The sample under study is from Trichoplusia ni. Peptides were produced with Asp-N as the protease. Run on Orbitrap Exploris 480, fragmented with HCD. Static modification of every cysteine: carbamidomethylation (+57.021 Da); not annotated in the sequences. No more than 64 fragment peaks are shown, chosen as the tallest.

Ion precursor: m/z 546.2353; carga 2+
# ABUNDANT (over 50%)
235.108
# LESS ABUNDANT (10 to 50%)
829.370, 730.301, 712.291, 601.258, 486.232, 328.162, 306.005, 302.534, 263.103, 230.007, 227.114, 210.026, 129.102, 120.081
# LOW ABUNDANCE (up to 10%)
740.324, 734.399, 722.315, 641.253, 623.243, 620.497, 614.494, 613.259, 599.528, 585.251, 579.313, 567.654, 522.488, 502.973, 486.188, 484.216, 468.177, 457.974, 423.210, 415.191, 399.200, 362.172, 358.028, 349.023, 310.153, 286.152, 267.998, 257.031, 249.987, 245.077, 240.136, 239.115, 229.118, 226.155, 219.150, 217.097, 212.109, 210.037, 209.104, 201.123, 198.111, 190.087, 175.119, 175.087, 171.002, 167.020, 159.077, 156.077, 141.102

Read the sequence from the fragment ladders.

The precursor, m/z 546.2353 with charge state 2+, has neutral mass 1090.456 Da.

The y series goes from the C-terminus, and its starting value is water plus a proton (19.018):
y2 227.114: +208.096 = perhaps A + H (order unknown)
y3 328.162: +101.048 = T
y4 399.200: +71.038 = A
y5 486.232: +87.032 = S
y6 601.258: +115.026 = D
y7 730.301: +129.043 = E
y8 829.370: +99.069 = V
Interval from the last y ion to the full peptide (MH+): 262.09 = perhaps D + F, or M + M (order unknown)

In the b series, reading runs from the N-terminus and begins at a proton (1.007):
b2 263.103: +262.096 = perhaps D + F, or M + M (order unknown)
b3 362.172: +99.069 = V

Putting the steps together: (262.096 Da)VEDSAT(208.096 Da). This is not a full sequence.

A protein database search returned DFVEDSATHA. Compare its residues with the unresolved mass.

The gap of 262.096 is DF, calculated 262.095.
The gap of 208.096 is HA, calculated 208.096.
The whole peptide comes to 1090.457 Da, against 1090.456 measured.

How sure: firm, 99%
Matched peaks: {"120.08": "Imm-F", "159.08": "internal SA", "201.12": "internal VE-CO", "209.10": "y2-H2O", "227.11": "y2", "229.12": "internal VE", "235.11": "a2", "239.12": "internal TH", "245.08": "internal ED", "263.10": "b2", "310.15": "y3-H2O", "328.16": "y3", "362.17": "b3", "399.20": "y4", "415.19": "y8++", "486.23": "y5", "601.26": "y6", "712.29": "y7-H2O", "730.30": "y7", "829.37": "y8"}